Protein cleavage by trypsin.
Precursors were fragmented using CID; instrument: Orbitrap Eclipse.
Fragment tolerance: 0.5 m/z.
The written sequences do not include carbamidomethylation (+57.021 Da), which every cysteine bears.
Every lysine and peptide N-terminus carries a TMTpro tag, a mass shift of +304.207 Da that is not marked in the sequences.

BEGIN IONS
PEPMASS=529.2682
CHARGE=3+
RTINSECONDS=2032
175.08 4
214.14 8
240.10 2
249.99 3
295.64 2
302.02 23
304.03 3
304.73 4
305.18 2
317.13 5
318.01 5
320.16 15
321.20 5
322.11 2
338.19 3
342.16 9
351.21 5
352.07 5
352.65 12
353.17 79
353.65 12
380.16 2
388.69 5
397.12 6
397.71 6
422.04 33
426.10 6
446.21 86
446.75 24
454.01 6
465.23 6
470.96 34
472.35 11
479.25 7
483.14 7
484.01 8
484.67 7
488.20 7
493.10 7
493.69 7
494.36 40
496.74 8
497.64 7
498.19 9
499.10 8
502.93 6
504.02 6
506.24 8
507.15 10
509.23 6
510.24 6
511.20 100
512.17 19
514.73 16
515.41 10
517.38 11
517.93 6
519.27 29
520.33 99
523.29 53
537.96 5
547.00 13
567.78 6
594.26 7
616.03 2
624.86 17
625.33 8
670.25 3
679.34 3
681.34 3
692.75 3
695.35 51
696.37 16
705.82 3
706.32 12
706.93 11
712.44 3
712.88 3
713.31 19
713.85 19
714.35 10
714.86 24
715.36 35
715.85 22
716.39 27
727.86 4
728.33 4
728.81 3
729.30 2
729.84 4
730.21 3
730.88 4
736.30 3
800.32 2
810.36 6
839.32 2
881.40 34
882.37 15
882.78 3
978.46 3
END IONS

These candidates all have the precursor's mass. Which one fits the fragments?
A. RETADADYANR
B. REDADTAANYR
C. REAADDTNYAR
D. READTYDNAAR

Choice B (REDADTAANYR). b and y ions matched to peaks: 5 for A, 17 for B, 5 for C and 8 for D.

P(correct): 0.99
What each peak is:
y1: 175.08
y2-H2O: 320.16
y2: 338.19
b3^2: 353.17
b5^2: 446.21
b6^2: 496.74
y4-NH3: 506.24
y4: 523.29
y5: 594.26
b9^2: 624.86
y6: 695.35
y6 M+1: 696.37
b10^2: 706.32
y7: 810.36
y8: 881.40
y8 M+1: 882.37